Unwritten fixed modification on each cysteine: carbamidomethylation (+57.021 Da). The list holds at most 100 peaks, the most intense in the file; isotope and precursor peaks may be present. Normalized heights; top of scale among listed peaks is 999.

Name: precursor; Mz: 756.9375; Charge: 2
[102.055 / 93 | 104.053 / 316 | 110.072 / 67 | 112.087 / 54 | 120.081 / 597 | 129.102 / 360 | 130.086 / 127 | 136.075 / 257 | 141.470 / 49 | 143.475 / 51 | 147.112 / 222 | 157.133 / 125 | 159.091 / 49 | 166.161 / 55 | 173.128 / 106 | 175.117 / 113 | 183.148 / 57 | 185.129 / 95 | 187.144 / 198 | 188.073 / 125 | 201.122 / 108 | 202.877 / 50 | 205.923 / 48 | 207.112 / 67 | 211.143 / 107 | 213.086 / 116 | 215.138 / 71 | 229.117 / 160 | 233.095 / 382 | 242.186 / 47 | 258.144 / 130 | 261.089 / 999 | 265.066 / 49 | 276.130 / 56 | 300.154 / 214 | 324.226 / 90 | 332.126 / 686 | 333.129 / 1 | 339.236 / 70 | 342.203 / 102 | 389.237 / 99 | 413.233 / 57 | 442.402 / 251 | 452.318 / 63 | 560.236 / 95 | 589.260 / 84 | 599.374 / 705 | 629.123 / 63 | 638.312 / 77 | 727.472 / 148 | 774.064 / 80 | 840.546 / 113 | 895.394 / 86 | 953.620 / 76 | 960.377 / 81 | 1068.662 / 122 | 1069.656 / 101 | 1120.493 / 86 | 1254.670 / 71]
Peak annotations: y1 = 147.112 | y3 = 389.237 | y5 = 599.374 | y6 = 727.472 | y7 = 840.546 | y9 = 1068.662 | b2 = 261.089 | b3 = 332.126 | b5 = 560.236 | y1-H2O = 129.102 | y1-NH3 = 130.086 | y2-H2O = 258.144 | a2 = 233.095 | internal AI-CO = 157.133 | internal PL-CO = 183.148 | internal AI = 185.129 | internal ID-CO = 201.122 | internal PL = 211.143 | internal ID = 229.117 | internal LK = 242.186 | internal AID = 300.154 | internal PLL = 324.226 | internal LKP = 339.236 | internal IDI = 342.203 | internal ILKP = 452.318 | imm. E = 102.055 | imm. M = 104.053 | b3+i = 333.129
Rank 1: MEAIDILKPLLEK (0.99)
Molecular formula: C69H121N15O20S | Calculated monoisotopic mass: 1511.8633 Da | Precursor error: -1.9 ppm | Share of listed intensity explained: 64% | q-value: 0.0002 | Measured neutral mass: 1511.860 Da

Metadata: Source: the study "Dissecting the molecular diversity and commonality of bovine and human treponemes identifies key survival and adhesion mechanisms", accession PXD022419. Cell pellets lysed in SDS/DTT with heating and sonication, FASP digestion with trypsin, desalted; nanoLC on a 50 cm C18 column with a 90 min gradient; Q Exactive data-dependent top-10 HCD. Enzymatic digestion was performed using trypsin. Spectra were acquired on Q Exactive.